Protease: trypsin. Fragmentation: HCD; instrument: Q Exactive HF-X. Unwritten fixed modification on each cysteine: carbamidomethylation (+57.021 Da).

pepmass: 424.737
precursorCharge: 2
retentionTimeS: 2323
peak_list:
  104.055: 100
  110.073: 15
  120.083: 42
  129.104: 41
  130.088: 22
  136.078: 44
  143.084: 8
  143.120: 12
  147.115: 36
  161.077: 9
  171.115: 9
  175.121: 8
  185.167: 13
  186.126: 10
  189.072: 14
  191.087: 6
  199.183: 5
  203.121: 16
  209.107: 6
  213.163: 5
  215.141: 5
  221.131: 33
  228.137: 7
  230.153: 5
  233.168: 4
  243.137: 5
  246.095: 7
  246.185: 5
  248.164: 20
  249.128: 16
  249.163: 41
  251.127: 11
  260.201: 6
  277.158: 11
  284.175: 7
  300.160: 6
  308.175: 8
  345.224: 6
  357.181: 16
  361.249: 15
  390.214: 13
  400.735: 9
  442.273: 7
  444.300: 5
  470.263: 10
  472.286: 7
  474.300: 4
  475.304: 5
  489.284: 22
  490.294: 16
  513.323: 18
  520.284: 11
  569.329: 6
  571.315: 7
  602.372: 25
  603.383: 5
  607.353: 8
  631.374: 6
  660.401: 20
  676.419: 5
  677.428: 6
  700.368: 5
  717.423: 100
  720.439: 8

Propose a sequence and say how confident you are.
MGGIELTK, confident, 99%

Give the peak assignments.
104.055 = immonium M, 129.104 = y1-H2O, 130.088 = y1-NH3, 147.115 = y1, 161.077 = a2, 189.072 = b2, 228.137 = internal GGI, 230.153 = y2-H2O, 246.095 = b3, 248.164 = y2, 300.160 = internal GIE, 357.181 = internal GGIE, 361.249 = y3, 472.286 = y4-H2O, 490.294 = y4, 603.383 = y5, 660.401 = y6, 717.423 = y7

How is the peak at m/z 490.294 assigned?
m/z: 490.294 | Ion: y4 | Description: the last 4 residues (ELTK), charge 1+

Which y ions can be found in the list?
y1, y2, y3, y4, y5, y6 and y7.

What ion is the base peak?
The ion at m/z 104.055 is immonium M, corresponding to the immonium ion of methionine.